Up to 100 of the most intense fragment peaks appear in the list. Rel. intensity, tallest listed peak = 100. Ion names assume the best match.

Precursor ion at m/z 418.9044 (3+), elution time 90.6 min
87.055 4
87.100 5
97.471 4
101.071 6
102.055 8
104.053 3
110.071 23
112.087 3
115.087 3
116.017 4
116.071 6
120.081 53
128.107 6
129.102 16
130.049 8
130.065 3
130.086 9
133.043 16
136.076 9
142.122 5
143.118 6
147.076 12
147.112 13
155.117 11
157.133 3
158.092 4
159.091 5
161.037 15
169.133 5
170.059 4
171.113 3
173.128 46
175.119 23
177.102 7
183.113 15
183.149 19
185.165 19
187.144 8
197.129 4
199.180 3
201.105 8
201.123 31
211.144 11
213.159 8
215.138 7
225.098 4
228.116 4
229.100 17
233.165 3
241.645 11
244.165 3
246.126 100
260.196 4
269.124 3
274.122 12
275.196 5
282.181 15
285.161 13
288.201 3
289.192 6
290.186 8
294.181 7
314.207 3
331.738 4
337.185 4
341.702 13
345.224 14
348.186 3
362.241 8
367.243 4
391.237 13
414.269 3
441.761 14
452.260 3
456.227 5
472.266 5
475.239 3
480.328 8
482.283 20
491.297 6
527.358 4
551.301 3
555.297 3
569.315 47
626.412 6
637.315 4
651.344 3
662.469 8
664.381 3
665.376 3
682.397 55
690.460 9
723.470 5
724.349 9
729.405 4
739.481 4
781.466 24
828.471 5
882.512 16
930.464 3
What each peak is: 110.071 -> H immonium, 112.087 -> R-NH3 immonium, 133.043 -> a1+, 143.118 -> internal-GL-CO, 158.092 -> y1-NH3+, 171.113 -> internal-GL, 173.128 -> internal-VT-CO, 175.119 -> y1+, 183.113 -> internal-VT-H2O, 185.165 -> internal-IV-CO, 201.123 -> internal-VT, 213.159 -> internal-IV, 225.098 -> internal-SH, 241.645 -> y4++, 246.126 -> a2+, 274.122 -> b2+, 285.161 -> y5++, 288.201 -> y2+, 314.207 -> internal-IVT, 341.702 -> y6++, 345.224 -> y3+, 391.237 -> y7++, 441.761 -> y8++, 456.227 -> b4-H2O+, 482.283 -> y4+, 491.297 -> y9++, 551.301 -> y5-H2O+, 555.297 -> b5-H2O+, 569.315 -> y5+, 664.381 -> y6-H2O+, 665.376 -> y6-NH3+, 682.397 -> y6+, 781.466 -> y7+, 882.512 -> y8+
Candidates, best first: {"C(+57.02)IVTVLSHGLR": 0.99}
Modifications: carbamidomethylation on C1
Elemental formula: C54H95N17O15S
Theoretical neutral mass: 1253.6914 Da
Precursor mass error: -0.0 ppm
Intensity explained: 56%
Bond coverage: 9 of 10
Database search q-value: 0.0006
Organism: Mus musculus
Order not shown by the fragments: C1-I2

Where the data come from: Sampled organism(s): Mus musculus. Enzymatic digestion was performed using trypsin. MS2 spectra: HCD, acquired on Q Exactive Plus.